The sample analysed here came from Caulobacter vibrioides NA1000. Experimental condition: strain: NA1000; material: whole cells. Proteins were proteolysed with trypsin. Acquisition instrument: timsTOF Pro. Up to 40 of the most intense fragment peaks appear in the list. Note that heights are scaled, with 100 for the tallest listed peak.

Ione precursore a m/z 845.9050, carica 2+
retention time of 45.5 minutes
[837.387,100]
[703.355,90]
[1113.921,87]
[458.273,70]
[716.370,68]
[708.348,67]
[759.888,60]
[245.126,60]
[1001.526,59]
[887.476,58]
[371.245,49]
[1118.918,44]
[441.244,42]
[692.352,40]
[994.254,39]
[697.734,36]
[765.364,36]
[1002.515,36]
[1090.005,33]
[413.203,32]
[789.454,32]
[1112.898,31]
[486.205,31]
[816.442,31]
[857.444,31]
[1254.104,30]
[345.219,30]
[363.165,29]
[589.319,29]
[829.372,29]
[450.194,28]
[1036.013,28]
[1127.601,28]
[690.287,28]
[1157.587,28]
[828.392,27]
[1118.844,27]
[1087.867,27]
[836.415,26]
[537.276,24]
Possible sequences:
#1 DGSPFWNALNMSPVR (confidence 99%)
Monoisotopic mass: 1689.7933 Da | Precursor mass error: +1.3 ppm | Matched intensity: 43% | Cleavages seen: 9 of 14 | Protein: Photosensory histidine protein kinase LovK (lovK, A0A0H3C379) | Residues: 106-120 | Organism: Caulobacter vibrioides
Matched peaks:
[837.387,100] [precursor-17^2]
[703.355,90] [y6]
[1113.921,87] [unknown]
[458.273,70] [y4]
[716.370,68] [y12^2]
[708.348,67] [unknown]
[759.888,60] [y13^2]
[245.126,60] [unknown]
[1001.526,59] [y9]
[887.476,58] [y8]
[371.245,49] [y3]
[1118.918,44] [unknown]
[441.244,42] [y4-17]
[692.352,40] [unknown]
[994.254,39] [unknown]
[697.734,36] [unknown]
[765.364,36] [unknown]
[1002.515,36] [unknown]
[1090.005,33] [unknown]
[413.203,32] [unknown]
[789.454,32] [unknown]
[1112.898,31] [unknown]
[486.205,31] [b5-18]
[816.442,31] [y7]
[857.444,31] [unknown]
[1254.104,30] [unknown]
[345.219,30] [unknown]
[363.165,29] [unknown]
[589.319,29] [y5]
[829.372,29] [unknown]
[450.194,28] [unknown]
[1036.013,28] [unknown]
[1127.601,28] [unknown]
[690.287,28] [b6]
[1157.587,28] [unknown]
[828.392,27] [unknown]
[1118.844,27] [unknown]
[1087.867,27] [unknown]
[836.415,26] [unknown]
[537.276,24] [unknown]